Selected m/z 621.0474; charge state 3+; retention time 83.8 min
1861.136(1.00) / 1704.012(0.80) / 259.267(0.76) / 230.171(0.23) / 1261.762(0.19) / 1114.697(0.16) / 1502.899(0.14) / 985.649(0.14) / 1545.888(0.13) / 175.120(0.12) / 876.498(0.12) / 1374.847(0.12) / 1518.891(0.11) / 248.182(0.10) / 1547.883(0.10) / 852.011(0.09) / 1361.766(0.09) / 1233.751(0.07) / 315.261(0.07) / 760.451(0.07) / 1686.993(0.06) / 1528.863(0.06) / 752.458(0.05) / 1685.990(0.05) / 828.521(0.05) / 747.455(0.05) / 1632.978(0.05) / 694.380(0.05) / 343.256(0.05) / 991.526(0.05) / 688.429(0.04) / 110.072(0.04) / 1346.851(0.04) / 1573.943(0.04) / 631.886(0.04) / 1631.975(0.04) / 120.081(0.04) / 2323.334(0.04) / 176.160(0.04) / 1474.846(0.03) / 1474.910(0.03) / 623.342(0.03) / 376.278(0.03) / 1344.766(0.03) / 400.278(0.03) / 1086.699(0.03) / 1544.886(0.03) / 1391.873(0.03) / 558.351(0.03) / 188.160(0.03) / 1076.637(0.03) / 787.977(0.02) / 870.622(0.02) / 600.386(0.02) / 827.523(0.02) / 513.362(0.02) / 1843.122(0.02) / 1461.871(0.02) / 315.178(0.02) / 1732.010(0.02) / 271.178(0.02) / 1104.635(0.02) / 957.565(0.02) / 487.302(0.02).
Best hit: (tmt)-IGLK(tmt)DEFLQAIR (99%)
Share of listed intensity explained: 47%; Backbone bonds with an ion: 11 of 11; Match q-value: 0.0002; From protein: Uncharacterized protein YjjA (yjjA, O34394); Location: 81-92; Neutral mass: 1860.120 Da
Assignments:
mz,ion
120.08,immonium F
175.12,y1
230.17,intact tag
271.18,y2-NH3
315.26,a1
343.26,b1
400.28,b2
487.30,y4
513.36,b3
600.39,y5
747.46,y6
870.62,b4
876.50,y7
985.65,b5
991.53,y8
1086.70,a6
1114.70,b6
1261.76,b7
1346.85,a8
1374.85,b8
1461.87,y10
1474.91,a9
1502.90,b9
1518.89,y11
1573.94,b10
1861.14,precursor

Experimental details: Origin (species): Bacillus subtilis PY79. Experimental condition: strain: PY79; material: mature spores; extract: high pH reversed-phase peptide fraction; fraction: 7. Digestion enzyme: trypsin. Run on Orbitrap Fusion.